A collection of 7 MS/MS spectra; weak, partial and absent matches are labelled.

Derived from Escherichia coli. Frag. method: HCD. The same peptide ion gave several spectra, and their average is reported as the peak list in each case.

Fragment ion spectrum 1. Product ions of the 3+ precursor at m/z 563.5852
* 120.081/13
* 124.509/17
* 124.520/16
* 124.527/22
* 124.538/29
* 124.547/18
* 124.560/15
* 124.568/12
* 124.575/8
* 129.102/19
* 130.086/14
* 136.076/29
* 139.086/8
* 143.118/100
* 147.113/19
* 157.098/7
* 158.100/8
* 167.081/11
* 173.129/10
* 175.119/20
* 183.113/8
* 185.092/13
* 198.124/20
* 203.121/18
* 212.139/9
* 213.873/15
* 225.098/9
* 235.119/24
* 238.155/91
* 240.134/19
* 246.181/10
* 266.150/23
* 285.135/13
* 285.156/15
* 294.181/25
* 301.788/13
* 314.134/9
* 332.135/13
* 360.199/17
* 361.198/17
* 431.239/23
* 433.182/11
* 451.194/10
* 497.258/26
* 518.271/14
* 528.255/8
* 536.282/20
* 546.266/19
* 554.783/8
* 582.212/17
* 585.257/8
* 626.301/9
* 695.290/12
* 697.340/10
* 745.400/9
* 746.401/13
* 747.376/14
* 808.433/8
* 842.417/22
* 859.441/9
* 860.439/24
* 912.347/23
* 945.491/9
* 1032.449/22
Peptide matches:
- [Carboxymethyl]-LNFSHGDYAEHGQR (confidence 99%)
Chemical formula: C72H101N23O25
Annotated peaks: 120.081: imm. F | 136.076: imm. Y | 175.119: y1 | 360.199: y3 | 497.258: y4 | 585.257: y10^2 | 626.301: y5 | 697.340: y6 | 1032.449: y9

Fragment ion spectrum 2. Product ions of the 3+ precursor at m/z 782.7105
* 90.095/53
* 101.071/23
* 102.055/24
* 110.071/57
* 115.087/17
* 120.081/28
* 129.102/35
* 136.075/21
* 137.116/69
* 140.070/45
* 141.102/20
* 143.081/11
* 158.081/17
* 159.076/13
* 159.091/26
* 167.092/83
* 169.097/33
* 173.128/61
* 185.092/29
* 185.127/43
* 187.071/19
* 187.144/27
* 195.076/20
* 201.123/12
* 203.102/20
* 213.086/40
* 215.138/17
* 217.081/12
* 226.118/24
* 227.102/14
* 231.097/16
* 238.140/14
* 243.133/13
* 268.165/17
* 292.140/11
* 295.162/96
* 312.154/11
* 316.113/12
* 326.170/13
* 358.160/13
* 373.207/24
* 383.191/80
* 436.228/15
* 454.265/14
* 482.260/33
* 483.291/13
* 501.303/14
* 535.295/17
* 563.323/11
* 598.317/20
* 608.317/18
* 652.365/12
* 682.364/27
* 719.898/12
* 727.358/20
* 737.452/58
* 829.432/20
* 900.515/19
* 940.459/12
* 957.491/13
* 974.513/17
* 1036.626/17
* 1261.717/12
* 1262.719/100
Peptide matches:
- AASEAVKDAALSC[Carbamidomethyl]DQFFVNHR[Label:13C(6)15N(4)] (confidence 90%)
Chemical formula: C94[13C]6H154N26[15N]4O33S
Annotated peaks: 101.071: imm. Q | 102.055: imm. E | 110.071: imm. H | 115.087: a2 | 120.081: imm. F | 143.081: b2 | 185.127: y1 | 436.228: y3 | 535.295: y4 | 682.364: y5 | 829.432: y6 | 940.459: y7-17 | 957.491: y7

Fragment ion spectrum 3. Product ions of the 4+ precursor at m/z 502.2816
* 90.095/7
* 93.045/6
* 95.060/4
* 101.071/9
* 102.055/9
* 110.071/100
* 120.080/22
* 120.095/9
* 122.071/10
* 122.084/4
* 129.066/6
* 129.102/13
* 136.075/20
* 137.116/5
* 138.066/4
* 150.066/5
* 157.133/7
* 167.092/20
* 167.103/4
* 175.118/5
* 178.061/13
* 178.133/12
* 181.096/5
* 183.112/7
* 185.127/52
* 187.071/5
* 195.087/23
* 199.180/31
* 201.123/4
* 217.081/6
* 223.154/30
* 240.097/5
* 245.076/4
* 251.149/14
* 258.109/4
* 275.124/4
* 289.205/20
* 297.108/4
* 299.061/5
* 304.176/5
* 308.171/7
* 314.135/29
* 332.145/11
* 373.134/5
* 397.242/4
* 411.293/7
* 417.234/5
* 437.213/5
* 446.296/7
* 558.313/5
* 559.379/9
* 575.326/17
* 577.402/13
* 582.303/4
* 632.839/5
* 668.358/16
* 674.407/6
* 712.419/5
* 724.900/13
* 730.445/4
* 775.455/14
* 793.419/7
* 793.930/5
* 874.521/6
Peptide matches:
- LIGHHIADEQVTDILR[Label:13C(6)15N(4)]R[Label:13C(6)15N(4)] (confidence 99%)
Chemical formula: C74[13C]12H144N20[15N]8O26
Annotated peaks: 101.071: imm. Q | 102.055: imm. E | 110.071: imm. H | 167.092: int. GH-28 | 183.112: int. VT-18 | 185.127: y1 | 187.071: int. AD | 195.087: int. GH | 199.180: a2 | 201.123: int. VT | 217.081: int. TD | 223.154: int. HI-28 | 240.097: int. EQ-18 | 245.076: int. DE | 251.149: int. HI | 258.109: int. EQ | 275.124: int. HH | 289.205: y4^2 | 308.171: int. IGH | 332.145: int. GHH | 373.134: int. DEQ | 397.242: y6^2 | 437.213: int. HIAD | 558.313: b5 | 575.326: y9^2 | 577.402: y4 | 632.839: y10^2 | 668.358: y11^2 | 724.900: y12^2

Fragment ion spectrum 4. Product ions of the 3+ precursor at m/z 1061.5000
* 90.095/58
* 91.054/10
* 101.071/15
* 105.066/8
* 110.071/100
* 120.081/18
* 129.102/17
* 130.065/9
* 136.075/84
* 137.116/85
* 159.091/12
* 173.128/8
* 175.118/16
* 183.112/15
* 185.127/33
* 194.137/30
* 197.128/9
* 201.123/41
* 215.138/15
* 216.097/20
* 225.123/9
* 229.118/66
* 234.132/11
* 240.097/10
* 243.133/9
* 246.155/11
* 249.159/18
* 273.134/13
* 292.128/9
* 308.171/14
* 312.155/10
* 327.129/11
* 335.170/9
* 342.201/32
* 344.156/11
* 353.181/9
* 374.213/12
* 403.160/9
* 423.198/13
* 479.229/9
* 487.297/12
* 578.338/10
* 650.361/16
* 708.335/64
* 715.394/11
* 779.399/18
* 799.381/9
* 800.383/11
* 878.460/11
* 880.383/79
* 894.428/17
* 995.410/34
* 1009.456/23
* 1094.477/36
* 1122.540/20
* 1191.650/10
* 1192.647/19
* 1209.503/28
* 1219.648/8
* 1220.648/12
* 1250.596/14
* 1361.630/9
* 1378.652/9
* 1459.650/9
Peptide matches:
- LDLYGKVDGLHYFSDNK[Label:13C(6)15N(2)]DVDGDQTYMR[Label:13C(6)15N(4)] (confidence 90%)
Chemical formula: C127[13C]12H206N30[15N]6O47S
Annotated peaks: 101.071: imm. Q | 110.071: imm. H | 120.081: imm. F | 136.075: imm. Y | 185.127: y1 | 201.123: a2 | 229.118: b2 | 308.171: int. GLH | 342.201: b3 | 423.198: int. DGLH | 479.229: y3 | 708.335: y5 | 880.383: y7 | 995.410: y8 | 1094.477: y9 | 1209.503: y10 | 1459.650: y12

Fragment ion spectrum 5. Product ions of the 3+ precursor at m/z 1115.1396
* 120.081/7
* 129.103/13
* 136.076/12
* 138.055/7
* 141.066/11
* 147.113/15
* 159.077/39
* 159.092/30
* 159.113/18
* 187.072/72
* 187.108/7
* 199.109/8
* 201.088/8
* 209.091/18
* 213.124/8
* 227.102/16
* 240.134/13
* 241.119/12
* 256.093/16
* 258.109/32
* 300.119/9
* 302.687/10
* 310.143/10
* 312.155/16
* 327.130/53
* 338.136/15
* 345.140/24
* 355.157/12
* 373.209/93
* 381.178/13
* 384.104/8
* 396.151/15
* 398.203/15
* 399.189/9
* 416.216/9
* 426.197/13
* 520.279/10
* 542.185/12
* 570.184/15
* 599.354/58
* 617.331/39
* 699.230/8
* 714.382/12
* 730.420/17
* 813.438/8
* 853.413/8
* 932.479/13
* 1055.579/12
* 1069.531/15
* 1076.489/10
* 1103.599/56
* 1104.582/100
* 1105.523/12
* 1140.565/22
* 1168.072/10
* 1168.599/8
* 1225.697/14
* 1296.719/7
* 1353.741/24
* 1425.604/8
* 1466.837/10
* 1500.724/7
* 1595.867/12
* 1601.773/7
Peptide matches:
- GEASVCSEDWESGEEFTC[Carbamidomethyl]TVAHSDLPFPEK (confidence 90%)
Chemical formula: C143H207N35O54S2
Annotated peaks: 120.081: imm. F | 129.103: y1-18 | 147.113: y1 | 159.077: a2 | 159.092: imm. W | 187.072: b2 | 187.108: y3^2 | 199.109: int. PE-28 | 201.088: int. EA | 209.091: int. PE-18 | 227.102: int. PE | 258.109: b3 | 327.130: b4-18 | 345.140: b4 | 373.209: y3 | 426.197: b5-18 | 520.279: y4 | 617.331: y5 | 730.420: y6 | 932.479: y8 | 1069.531: y9 | 1140.565: y10 | 1500.724: y13 | 1601.773: y14

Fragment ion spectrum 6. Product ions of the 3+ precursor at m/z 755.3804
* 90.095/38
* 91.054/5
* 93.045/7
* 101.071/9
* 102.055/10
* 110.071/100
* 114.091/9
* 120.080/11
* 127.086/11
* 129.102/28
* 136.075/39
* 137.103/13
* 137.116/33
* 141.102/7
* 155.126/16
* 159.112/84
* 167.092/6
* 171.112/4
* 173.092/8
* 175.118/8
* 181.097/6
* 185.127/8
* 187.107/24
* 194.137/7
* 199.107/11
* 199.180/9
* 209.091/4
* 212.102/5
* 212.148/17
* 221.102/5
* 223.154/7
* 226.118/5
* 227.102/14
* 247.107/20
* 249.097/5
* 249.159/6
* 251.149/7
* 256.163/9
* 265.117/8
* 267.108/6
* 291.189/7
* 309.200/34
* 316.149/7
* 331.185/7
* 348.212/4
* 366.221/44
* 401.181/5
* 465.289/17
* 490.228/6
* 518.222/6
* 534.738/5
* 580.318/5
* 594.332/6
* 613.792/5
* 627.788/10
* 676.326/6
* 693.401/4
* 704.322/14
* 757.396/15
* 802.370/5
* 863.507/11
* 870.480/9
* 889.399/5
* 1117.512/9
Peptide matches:
- SVEYM[Oxidation]AA[Trimethyl]QGVEHLYEVGPGK[Trimethyl] (confidence 55%)
Annotated peaks: 101.071: imm. Q | 102.055: imm. E | 110.071: imm. H | 136.075: imm. Y | 159.112: a2 | 187.107: b2 | 212.102: int. GPG | 316.149: b3

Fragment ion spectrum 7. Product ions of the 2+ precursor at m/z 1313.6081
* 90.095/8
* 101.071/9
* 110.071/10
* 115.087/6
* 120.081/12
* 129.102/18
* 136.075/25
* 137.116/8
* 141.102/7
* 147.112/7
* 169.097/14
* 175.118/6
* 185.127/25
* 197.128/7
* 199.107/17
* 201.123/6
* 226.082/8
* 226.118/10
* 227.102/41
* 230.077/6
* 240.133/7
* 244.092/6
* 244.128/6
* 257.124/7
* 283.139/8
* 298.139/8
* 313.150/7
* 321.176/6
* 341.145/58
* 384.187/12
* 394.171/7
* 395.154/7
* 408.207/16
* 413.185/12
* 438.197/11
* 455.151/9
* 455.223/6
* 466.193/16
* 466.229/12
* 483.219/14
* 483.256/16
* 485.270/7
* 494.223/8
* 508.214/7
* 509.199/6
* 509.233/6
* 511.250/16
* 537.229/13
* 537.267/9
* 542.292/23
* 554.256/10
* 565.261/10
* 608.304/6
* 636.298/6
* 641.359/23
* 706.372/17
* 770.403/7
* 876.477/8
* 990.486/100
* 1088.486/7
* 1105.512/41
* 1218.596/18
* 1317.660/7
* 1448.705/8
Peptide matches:
- AAPENAVAN[Deamidated]AYDMVIN[Deamidated]GYEVGGGSVR (confidence 55%)
Annotated peaks: 115.087: a2 | 136.075: imm. Y | 175.118: y1 | 240.133: b3 | 455.223: a5 | 466.193: b5-17 | 483.219: b5 | 537.229: b6-17 | 554.256: b6 | 636.298: b7-17 | 706.372: b8-18